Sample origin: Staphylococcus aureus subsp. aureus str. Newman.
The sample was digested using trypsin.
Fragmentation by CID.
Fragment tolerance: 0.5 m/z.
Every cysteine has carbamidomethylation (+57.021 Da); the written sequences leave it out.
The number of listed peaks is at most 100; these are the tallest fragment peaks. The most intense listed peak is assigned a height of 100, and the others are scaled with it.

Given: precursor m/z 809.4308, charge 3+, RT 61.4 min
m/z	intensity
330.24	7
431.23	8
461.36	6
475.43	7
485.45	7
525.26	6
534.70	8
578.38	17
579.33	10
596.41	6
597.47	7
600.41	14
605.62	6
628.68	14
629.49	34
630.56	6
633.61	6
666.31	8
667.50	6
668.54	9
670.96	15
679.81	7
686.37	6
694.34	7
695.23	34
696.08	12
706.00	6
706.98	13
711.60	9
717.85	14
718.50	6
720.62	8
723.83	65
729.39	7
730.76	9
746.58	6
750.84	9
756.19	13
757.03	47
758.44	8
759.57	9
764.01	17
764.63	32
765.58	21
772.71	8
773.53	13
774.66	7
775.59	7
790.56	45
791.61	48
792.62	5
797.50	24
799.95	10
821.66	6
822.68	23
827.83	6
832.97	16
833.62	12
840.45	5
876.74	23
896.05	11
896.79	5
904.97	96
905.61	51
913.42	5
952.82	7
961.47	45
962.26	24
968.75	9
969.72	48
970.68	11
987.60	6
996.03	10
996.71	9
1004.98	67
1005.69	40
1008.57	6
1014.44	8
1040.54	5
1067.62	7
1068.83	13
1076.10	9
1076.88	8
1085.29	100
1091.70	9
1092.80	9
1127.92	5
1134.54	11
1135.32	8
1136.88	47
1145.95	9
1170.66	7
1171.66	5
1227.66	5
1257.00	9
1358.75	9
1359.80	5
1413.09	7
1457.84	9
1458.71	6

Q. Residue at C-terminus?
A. K, lysine.

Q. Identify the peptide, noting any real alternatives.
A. GTVCSLGSHDGVGMVFGK[+8.0142]PIAGK[+8.0142]K[+8.0142]
How sure: high, 99%

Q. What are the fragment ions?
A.
330.24	y3-H2O
485.45	y9++
629.49	y6
630.56	y6 isotope
679.81	b14++
706.98	y14++
723.83	y21+++
729.39	b15++
757.03	y22+++
764.63	y15++
790.56	y23+++
822.68	y8
832.97	y16++
876.74	y17++
904.97	y18++
961.47	y19++
969.72	y9
970.68	y9 isotope
1004.98	y20++ or b20++
1014.44	b10
1068.83	y10 or b22++
1085.29	y21++
1134.54	y22++
1136.88	b23++
1170.66	b12
1171.66	b12 isotope
1227.66	b13
1257.00	y12
1358.75	b14
1359.80	b14 isotope
1413.09	y14
1457.84	b15
1458.71	b15 isotope

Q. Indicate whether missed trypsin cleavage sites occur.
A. None present.

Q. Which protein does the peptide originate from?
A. Type II NADH:quinone oxidoreductase (SAV0941, Q99VE0), residues 351 to 374.